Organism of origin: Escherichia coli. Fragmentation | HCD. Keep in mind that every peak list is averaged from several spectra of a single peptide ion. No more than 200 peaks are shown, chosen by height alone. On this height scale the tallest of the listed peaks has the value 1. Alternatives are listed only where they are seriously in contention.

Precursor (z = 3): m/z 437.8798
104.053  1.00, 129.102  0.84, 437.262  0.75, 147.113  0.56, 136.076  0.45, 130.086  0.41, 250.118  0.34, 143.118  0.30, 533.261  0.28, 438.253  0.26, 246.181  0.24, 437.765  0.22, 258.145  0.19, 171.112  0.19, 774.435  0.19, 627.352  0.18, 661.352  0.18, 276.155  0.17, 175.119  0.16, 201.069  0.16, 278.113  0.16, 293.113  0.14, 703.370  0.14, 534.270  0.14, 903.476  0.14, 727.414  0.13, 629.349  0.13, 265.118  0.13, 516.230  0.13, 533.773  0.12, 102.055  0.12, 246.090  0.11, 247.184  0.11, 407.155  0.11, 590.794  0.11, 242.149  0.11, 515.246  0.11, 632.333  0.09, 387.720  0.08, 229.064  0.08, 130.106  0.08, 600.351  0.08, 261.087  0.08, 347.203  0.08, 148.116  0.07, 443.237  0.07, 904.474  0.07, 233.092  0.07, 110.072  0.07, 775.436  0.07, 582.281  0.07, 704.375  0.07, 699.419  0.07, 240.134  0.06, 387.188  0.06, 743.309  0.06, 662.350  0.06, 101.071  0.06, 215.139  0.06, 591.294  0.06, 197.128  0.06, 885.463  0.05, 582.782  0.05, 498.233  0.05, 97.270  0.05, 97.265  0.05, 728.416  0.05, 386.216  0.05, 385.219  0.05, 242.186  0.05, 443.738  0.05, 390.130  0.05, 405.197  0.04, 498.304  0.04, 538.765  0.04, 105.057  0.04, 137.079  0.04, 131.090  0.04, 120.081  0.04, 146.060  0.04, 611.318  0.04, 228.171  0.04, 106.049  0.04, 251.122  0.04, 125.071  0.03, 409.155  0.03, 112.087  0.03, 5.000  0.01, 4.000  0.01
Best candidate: MNYEIKQEEK
Confidence: high, 99%
Mods: none | Calculated mass: 1310.6177 Da | Share of listed intensity explained: 62% | Protein match: DNA gyrase inhibitor (sbmC, P33012) | Order taken from the database: none
Assigned peaks: 101.071 = immonium Q | 102.055 = immonium E | 104.053 = immonium M | 105.057 = immonium M iso1 | 129.102 = y1-H2O | 130.086 = y1-NH3 | 130.106 = y1-H2O iso1 | 131.090 = y1-NH3 iso1 | 136.076 = immonium Y | 137.079 = immonium Y iso1 | 147.113 = y1 | 148.116 = y1 iso1 | 229.064 = b2-NH3 | 242.186 = internal IK | 246.090 = b2 | 250.118 = internal NY-CO | 251.122 = internal NY-CO iso1 | 258.145 = y2-H2O | 265.118 = internal YE-CO | 276.155 = y2 | 278.113 = internal NY | 293.113 = internal YE | 387.188 = y3-H2O | 387.720 = y6++ | 405.197 = y3 | 407.155 = internal NYE | 409.155 = b3 | 443.237 = y7-H2O++ | 443.738 = y7-H2O++ iso1 | 515.246 = y4-H2O | 516.230 = y4-NH3 | 533.261 = y4 | 533.773 = y8++ | 534.270 = y8++ iso1 | 582.281 = y9-NH3++ | 582.782 = y9-NH3++ iso1 | 590.794 = y9++ | 591.294 = y9++ iso1 | 661.352 = y5 | 662.350 = y5 iso1 | 774.435 = y6 | 775.436 = y6 iso1 | 885.463 = y7-H2O | 903.476 = y7 | 904.474 = y7 iso1